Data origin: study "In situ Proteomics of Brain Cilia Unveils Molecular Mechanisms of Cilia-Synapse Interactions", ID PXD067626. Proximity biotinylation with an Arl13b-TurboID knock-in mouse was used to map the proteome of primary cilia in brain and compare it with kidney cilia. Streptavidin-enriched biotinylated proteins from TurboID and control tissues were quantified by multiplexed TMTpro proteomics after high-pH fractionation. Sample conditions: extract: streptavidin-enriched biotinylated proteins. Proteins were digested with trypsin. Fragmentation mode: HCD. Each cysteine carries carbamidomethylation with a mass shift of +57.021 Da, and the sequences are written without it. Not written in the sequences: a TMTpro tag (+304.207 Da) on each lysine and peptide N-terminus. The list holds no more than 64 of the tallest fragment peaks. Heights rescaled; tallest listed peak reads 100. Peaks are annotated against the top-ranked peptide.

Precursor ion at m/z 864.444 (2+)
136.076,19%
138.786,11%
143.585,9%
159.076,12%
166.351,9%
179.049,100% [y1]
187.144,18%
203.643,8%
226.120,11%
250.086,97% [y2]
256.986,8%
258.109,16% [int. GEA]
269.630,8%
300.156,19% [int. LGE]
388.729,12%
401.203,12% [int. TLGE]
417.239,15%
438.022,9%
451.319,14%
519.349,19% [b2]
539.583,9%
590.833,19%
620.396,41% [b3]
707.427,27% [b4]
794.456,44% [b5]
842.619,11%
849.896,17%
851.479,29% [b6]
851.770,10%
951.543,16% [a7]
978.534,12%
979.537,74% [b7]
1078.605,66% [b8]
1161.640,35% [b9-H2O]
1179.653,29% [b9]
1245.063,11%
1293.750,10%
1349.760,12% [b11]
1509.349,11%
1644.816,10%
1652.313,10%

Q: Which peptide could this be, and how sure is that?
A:
  TLTSSGQVTLGEAC (confidence 0.99)

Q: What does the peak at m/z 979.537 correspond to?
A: m/z 979.537 = b7; the first 7 residues (TLTSSGQ), charge 1+.

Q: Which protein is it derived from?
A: Kinesin-like protein KIF21A (Kif21a, Q9QXL2), residues 1422 to 1435.

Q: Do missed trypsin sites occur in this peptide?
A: No missed cleavages.